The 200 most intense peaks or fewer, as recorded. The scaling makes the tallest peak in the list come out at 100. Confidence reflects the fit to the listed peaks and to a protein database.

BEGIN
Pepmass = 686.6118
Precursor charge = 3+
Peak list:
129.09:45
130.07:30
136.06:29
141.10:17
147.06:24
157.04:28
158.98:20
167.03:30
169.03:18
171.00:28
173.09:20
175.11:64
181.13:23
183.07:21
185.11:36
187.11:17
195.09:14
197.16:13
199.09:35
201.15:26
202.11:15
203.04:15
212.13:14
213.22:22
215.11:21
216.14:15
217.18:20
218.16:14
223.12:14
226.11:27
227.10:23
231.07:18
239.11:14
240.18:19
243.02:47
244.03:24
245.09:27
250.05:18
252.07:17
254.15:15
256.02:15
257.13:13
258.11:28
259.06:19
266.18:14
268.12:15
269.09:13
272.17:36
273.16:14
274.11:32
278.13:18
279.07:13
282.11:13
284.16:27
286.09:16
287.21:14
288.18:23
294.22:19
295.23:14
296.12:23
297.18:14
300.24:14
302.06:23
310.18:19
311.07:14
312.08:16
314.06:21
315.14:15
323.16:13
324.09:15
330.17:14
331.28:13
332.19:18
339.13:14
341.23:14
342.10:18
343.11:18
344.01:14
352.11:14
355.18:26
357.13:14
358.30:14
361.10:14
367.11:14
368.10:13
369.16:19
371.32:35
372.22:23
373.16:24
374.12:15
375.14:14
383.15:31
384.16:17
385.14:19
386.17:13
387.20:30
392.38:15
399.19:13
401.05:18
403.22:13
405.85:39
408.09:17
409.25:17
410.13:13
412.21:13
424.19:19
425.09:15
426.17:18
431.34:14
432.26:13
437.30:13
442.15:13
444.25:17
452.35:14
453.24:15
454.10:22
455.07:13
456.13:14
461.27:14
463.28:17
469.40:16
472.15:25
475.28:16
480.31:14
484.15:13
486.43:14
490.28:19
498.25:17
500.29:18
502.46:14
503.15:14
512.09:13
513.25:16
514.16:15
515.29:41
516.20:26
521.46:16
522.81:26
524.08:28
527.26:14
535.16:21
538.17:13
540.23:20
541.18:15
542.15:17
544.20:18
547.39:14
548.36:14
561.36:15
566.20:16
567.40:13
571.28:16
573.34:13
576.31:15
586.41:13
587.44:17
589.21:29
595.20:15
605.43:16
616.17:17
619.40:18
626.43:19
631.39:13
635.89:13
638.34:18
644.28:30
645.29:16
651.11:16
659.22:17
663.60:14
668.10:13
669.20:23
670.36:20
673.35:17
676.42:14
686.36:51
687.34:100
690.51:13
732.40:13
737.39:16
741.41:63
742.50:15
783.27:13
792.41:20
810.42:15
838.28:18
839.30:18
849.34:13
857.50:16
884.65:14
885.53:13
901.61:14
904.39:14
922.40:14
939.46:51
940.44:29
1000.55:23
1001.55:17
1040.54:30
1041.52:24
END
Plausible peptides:
* ESDSAEGDETES[Phospho]PEQLVR	95%
Mods: phosphorylation on S12 | Elemental formula: C78H125N22O41P | Theoretical neutral mass: 2056.8110 Da | Protein: DENN domain-containing protein 1A (Dennd1a, Q8K382) | Neutral mass: 2056.814 Da
Assignments: [(157.04, "y1-H2O"), (175.11, "y1"), (274.11, "y2"), (369.16, "y3-H2O"), (387.20, "y3"), (401.05, "b4-H2O"), (515.29, "y4"), (644.28, "y5"), (645.29, "y5 isotope"), (741.41, "y6"), (742.50, "y6 isotope"), (810.42, "y7-H3PO4"), (939.46, "y8-H3PO4"), (940.44, "y8-H3PO4 isotope")]

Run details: The sample comes from Mus musculus. Instrument of acquisition: Orbitrap Fusion Lumos. Fragments were measured at unit resolution, so match them within 0.5 m/z.